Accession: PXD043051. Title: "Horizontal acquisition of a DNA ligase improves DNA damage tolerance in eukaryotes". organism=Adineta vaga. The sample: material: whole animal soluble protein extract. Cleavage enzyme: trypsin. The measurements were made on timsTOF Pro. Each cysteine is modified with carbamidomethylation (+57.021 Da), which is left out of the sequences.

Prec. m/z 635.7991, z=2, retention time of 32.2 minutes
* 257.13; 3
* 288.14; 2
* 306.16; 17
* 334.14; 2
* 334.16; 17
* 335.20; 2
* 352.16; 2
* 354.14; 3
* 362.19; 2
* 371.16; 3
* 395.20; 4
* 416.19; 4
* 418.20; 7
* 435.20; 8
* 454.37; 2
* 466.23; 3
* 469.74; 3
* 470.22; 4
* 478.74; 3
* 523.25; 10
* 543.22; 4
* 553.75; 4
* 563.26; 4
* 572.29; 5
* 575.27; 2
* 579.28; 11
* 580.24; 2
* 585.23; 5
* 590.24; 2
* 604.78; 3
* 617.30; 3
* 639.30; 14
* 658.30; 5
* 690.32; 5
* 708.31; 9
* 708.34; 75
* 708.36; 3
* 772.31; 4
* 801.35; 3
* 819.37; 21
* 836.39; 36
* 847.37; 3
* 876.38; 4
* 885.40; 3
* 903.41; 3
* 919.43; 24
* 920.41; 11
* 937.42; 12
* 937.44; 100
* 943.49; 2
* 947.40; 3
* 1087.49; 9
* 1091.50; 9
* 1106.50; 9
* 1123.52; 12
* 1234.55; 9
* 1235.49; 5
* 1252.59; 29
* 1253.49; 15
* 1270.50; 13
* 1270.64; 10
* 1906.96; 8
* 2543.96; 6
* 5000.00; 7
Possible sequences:
#1 FWTQAGGGMTSK (prob. 0.99)
Mods: none
Formula: C56H83N15O17S
Calculated mass: 1269.5812 Da
Precursor error: +1.9 ppm
Intensity explained: 58%
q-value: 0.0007
Precursor neutral mass: 1269.584 Da
Order not shown by the fragments: A5-G7, M9-K12
Fragment assignments:
466.23	y(4)
523.25	y(5)
708.34	y(8)
836.39	y(9)
937.44	y(10)
1123.52	y(11)
334.16	b(2)
435.20	b(3)
563.26	b(4)
690.32	y(8)-H2O
819.37	y(9)-NH3
919.43	y(10)-H2O
920.41	y(10)-NH3
1106.50	y(11)-NH3
553.75	y(11)-NH3 2+
306.16	a(2)
257.13	internal-QAG
416.19	internal-WTQ